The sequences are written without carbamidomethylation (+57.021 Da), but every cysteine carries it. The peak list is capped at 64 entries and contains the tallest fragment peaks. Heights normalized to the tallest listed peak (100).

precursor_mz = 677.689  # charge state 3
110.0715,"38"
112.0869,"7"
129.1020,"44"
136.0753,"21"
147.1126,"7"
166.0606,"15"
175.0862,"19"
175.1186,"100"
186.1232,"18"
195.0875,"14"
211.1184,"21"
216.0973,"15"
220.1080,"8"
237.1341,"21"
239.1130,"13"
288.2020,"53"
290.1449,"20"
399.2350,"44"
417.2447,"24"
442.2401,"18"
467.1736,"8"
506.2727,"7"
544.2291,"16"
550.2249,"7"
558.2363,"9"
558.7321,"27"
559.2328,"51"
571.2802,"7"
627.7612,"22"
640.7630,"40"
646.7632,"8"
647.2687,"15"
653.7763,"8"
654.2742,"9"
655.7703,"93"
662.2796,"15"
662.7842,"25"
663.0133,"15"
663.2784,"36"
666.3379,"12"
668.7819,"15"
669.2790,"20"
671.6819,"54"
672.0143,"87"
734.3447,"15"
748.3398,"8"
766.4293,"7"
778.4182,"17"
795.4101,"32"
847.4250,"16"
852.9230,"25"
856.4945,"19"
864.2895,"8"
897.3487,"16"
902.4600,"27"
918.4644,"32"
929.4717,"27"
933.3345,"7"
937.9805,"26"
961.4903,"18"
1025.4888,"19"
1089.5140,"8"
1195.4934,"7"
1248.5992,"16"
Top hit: ARVDEYLAW(ox)QHTTLRR, 75%
Precursor neutral mass: 2030.045 Da
Annotation:
110.0715 H immonium
112.0869 R-NH3 immonium
136.0753 Y immonium
175.1186 y1
211.1184 b2-NH3
442.2401 b4
571.2802 b5
671.6819 prec-H2O 3+
672.0143 prec-NH3 3+
734.3447 b6
766.4293 y6-NH3
795.4101 y12 2+
847.4250 b7
852.9230 y13 2+
902.4600 y14 2+
918.4644 b8
1248.5992 b10

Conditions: The sample comes from Homo sapiens. Experimental condition: material: right atrium biopsy; clinical group: mitral valve regurgitation; fraction: 11. Protease: trypsin. Peptides were fragmented with HCD and the spectra were recorded on Q Exactive.